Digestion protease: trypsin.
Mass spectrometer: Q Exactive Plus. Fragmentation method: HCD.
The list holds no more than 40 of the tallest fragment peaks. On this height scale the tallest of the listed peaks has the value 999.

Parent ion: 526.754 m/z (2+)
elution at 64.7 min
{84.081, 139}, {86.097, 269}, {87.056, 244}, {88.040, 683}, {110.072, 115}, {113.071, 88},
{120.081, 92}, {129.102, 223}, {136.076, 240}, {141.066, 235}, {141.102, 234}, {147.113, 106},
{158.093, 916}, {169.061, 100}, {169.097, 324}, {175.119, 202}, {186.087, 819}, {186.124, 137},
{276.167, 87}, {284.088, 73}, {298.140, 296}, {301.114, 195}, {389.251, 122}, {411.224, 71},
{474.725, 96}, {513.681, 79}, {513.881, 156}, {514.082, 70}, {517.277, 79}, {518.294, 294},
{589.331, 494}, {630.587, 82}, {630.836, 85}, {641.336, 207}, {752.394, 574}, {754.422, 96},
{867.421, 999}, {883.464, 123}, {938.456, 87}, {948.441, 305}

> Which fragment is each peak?
L/I immonium: 86.097
a1: 87.056
D immonium: 88.040
Y immonium: 136.076
a2: 158.093
b2-NH3: 169.061
y1: 175.119
b2: 186.087
y2: 276.167
b3-NH3: 284.088
b3: 301.114
y3: 389.251
y4: 518.294
y5: 589.331
y6: 752.394
y7: 867.421
y8: 938.456

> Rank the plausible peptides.
NADYAEITR (confident, 99%)

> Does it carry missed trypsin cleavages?
Missed sites: 0.

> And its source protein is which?
phosphoinositide 5-phosphatase (Synj, Q5U0V7), residues 711 to 719.

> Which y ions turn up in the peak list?
y1, y2, y3, y4, y5, y6, y7 and y8.